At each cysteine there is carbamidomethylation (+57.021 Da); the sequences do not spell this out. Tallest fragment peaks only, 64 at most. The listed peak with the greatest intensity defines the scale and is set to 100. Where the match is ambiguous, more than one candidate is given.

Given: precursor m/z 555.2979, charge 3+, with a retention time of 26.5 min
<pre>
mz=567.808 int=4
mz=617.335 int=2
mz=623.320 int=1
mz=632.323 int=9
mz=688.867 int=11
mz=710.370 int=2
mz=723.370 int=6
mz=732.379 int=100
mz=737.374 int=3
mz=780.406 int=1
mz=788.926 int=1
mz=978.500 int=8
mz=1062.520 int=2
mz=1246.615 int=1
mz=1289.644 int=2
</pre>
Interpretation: SLSIERPTYTNLNR (prob. 99%)
Mods: none
Theoretical neutral mass: 1662.8689 Da
Share of listed intensity explained: 94%
Backbone bonds with an ion: 8 of 13
Protein's organism: Arabidopsis thaliana
Measured neutral mass: 1662.872 Da
Order not fixed by the main ion series: P7-T8, T10-R14
Annotated peaks: 567.808 y(9)²⁺, 617.335 y(5), 623.320 b(11)-NH3²⁺, 632.323 y(10)²⁺, 688.867 y(11)²⁺, 723.370 y(12)-H2O²⁺, 732.379 y(12)²⁺, 780.406 y(6), 788.926 y(13)²⁺, 978.500 y(8), 1246.615 y(10)-NH3

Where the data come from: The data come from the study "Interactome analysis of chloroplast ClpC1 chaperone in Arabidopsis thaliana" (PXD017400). The sample was prepared from Arabidopsis thaliana. The sample: material: rosette leaf, StrepTactin affinity eluate. Peptides were generated by digestion with trypsin. The mass spectrometer used for acquisition was Q Exactive.